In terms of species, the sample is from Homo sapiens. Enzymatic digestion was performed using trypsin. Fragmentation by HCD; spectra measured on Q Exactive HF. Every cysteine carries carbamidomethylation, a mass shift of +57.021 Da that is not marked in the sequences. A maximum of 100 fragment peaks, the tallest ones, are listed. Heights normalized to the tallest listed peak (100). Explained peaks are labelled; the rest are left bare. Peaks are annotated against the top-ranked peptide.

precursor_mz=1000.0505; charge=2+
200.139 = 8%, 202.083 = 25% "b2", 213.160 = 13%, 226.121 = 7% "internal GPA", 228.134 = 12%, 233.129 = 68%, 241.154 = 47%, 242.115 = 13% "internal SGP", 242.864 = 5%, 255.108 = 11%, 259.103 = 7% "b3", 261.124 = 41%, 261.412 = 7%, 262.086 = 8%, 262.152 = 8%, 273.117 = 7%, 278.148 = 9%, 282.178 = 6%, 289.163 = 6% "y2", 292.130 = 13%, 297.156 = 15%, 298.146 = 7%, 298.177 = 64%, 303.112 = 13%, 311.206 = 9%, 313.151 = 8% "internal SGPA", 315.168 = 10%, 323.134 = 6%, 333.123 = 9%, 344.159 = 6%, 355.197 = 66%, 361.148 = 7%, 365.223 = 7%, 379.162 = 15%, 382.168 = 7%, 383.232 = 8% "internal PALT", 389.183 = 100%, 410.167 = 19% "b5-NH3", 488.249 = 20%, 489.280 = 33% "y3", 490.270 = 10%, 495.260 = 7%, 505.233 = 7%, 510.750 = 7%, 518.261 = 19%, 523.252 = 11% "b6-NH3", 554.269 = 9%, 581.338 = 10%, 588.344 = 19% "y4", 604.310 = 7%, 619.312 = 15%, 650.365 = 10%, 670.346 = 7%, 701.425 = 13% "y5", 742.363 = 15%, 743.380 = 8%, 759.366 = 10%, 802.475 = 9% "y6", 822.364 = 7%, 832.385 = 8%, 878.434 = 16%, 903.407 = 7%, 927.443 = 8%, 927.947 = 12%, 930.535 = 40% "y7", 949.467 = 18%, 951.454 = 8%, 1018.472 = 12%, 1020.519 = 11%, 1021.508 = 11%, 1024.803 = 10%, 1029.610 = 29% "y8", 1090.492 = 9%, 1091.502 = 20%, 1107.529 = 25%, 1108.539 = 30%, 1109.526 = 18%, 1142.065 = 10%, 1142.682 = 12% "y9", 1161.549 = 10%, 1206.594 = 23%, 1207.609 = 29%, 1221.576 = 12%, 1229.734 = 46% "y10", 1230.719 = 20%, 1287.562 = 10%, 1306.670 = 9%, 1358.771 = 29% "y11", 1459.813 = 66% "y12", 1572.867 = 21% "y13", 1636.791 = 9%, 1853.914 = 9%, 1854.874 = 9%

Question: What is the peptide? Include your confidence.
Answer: NSGPALTESLVQTLVK[Lactyl]NR (0.90)